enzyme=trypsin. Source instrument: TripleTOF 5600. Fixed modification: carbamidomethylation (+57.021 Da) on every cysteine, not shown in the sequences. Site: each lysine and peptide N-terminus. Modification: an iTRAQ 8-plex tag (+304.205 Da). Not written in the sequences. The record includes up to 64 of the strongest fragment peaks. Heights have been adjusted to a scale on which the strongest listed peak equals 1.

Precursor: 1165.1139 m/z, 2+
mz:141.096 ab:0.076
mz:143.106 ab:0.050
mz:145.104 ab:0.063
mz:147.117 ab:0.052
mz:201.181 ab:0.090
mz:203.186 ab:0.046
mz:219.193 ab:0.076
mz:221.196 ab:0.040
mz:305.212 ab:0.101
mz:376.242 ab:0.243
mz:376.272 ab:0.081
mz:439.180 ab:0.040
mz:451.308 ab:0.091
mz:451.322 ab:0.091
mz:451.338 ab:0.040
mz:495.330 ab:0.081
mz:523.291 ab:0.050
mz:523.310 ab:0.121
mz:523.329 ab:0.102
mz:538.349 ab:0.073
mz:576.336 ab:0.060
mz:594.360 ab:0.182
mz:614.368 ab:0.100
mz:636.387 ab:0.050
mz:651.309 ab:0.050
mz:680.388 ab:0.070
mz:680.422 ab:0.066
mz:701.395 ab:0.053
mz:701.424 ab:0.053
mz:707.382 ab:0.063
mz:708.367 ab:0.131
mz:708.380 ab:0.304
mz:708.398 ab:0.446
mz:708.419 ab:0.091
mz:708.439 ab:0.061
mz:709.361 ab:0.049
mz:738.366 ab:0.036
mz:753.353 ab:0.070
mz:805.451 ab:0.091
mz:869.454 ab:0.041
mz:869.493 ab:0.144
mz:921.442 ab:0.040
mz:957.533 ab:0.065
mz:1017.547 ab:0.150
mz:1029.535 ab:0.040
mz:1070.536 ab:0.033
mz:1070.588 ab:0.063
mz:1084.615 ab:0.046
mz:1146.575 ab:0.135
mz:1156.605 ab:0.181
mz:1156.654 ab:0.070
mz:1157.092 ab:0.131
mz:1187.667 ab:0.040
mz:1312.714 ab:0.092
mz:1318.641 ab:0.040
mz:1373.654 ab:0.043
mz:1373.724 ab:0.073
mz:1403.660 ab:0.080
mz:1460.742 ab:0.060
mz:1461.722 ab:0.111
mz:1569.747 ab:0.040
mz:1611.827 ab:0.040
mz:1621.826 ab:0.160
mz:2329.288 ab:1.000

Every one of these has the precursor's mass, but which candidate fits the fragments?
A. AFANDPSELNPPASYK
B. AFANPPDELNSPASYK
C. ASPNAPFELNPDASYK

Choice B, AFANPPDELNSPASYK.

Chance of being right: 0.99
Fragment annotation: 305.212 is tag ion, 376.242 is b1, 439.180 is int(PPDE), 451.322 is y1, 495.330 is a2, 523.310 is b2, 576.336 is b3-H2O, 594.360 is b3, 614.368 is y2, 701.424 is y3, 708.398 is b4, 805.451 is b5, 869.493 is y5, 1017.547 is b7, 1070.588 is y7, 1146.575 is b8, 1156.605 is p-NH3^2, 1157.092 is p-NH3^2 iso1, 1312.714 is y9, 1373.724 is b10, 1460.742 is b11, 1611.827 is b13-NH3, 1621.826 is y12